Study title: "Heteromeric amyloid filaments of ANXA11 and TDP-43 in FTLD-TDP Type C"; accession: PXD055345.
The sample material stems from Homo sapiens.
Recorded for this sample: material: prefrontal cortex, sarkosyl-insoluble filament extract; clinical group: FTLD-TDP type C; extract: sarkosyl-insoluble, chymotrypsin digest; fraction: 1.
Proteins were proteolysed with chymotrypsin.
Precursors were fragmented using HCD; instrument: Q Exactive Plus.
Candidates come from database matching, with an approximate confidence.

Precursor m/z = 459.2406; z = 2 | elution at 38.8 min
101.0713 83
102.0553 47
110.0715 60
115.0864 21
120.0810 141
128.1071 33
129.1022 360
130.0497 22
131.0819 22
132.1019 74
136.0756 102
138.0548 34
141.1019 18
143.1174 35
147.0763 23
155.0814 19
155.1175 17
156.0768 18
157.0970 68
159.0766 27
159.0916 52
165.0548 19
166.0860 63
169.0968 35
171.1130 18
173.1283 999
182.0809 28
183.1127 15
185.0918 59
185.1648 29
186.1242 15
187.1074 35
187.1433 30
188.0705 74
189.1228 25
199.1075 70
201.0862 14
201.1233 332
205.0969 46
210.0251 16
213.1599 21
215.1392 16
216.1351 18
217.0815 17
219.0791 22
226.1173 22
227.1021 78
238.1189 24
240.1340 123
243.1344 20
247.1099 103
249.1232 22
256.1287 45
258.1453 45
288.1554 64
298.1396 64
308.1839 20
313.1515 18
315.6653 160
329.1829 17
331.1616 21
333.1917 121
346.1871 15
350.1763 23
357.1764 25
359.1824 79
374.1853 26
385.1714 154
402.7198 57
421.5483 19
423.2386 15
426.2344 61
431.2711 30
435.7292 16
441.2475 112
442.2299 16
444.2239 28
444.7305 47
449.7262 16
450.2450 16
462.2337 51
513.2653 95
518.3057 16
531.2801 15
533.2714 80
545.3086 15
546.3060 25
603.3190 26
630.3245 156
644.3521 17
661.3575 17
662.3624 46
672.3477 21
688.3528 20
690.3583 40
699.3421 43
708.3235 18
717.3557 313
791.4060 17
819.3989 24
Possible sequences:
1. TVSPAEKW - very high, 99%
Mods: none | Calculated mass: 916.4654 Da | Mass error: +1.3 ppm | Explained intensity: 56% | Bond coverage: 6 of 7 | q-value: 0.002 | Source protein: Fascin (FSCN1, Q16658) | Position in protein: 125-132 | Protein's organism: Homo sapiens | Peptide ends: one end was not made by the enzyme | Order taken from the database: T1-V2
Ions assigned:
ion	m/z
imm. E	102.0553
internal PA-CO	141.1019
internal SP-CO	157.0970
imm. W	159.0916
internal PA	169.0968
a2	173.1283
b2-H2O	183.1127
internal SP	185.0918
internal VS	187.1074
internal AE	201.0862
b2	201.1233
y1	205.0969
internal SPA-H2O	238.1189
internal EK-H2O	240.1340
internal SPA	256.1287
internal EK	258.1453
b3	288.1554
internal PAE	298.1396
y5++	315.6653
internal AEK	329.1829
y2	333.1917
y6-H2O++	350.1763
y6++	359.1824
internal SPAE	385.1714
internal PAEK	426.2344
y3-H2O	444.2239
y3	462.2337
y4	533.2714
y5	630.3245
y6-H2O	699.3421
y6	717.3557